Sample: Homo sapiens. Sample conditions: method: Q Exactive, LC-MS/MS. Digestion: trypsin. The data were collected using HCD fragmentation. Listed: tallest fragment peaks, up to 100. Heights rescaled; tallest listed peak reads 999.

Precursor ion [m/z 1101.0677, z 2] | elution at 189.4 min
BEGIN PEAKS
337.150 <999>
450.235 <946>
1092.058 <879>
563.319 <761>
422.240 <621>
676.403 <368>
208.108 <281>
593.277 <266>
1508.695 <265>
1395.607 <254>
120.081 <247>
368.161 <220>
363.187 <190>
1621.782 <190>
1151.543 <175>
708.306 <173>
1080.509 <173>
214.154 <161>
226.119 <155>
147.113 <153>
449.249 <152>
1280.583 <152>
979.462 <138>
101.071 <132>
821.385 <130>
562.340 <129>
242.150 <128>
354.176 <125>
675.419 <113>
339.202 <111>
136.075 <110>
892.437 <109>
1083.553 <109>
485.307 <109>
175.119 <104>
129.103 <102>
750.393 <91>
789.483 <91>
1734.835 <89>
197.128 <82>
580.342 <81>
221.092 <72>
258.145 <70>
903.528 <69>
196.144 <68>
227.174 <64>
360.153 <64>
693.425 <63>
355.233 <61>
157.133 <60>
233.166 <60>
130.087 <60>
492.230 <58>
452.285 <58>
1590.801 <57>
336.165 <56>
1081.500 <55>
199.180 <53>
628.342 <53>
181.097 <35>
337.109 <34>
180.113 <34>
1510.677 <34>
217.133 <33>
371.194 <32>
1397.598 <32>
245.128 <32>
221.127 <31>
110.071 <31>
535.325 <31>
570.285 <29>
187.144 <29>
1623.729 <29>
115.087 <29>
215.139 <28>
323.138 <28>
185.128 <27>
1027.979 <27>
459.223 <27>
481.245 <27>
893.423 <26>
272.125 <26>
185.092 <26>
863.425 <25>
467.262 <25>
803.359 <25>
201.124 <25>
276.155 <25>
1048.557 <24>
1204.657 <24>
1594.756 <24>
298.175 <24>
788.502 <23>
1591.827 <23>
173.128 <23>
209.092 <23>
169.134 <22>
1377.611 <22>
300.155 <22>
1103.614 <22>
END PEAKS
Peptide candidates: {"QPQILLLDEATSALDTESEK": "confident, 99%"}
Modified residues: none
Molecular formula: C94H157N23O37
Precursor error: +4.4 ppm
Backbone bonds with an ion: 18 of 19
Protein match: Phosphatidylcholine translocator ABCB4 (ABCB4, P21439)
Location: 1199-1218
Taxon: Homo sapiens
Order not fixed by the main ion series: Q1-P2
Assigned peaks:
- 337.15: b3-NH3+
- 450.24: b4-NH3+
- 1092.06: prec-H2O++
- 563.32: b5-NH3+
- 676.40: b6-NH3+
- 208.11: b2-H2O+
- 593.28: y5+
- 1508.70: y14+
- 1395.61: y13+
- 363.19: y3+
- 1621.78: y15+
- 1151.54: y11+
- 708.31: y6+
- 1080.51: y10+
- 214.15: internal QI-CO
- 226.12: b2+
- 147.11: y1+
- 449.25: b4-H2O+
- 1280.58: y12+
- 979.46: y9+
- 101.07: a1+
- 821.39: y7+
- 562.34: b5-H2O+
- 242.15: internal QI
- 354.18: b3+
- 675.42: b6-H2O+
- 339.20: internal PQI
- 892.44: y8+
- 129.10: y1-H2O+
- 789.48: b7-NH3+
- 580.34: b5+
- 258.15: y2-H2O+
- 903.53: b8-H2O+
- 227.17: internal IL
- 693.43: b6+
- 355.23: internal QIL
- 157.13: internal AL-CO
- 130.09: y1-NH3+
- 492.23: y4+
- 452.29: internal PQIL
- 336.17: b3-H2O+
- 199.18: internal IL-CO
- 185.13: internal AL
- 467.26: b4+
- 276.16: y2+
- 1204.66: b11-H2O+
- 788.50: b7-H2O+
- 1591.83: b15-NH3+
- 209.09: b2-NH3+
- 1377.61: y13-H2O+
- 300.16: internal ALD
- 1103.61: b10-H2O+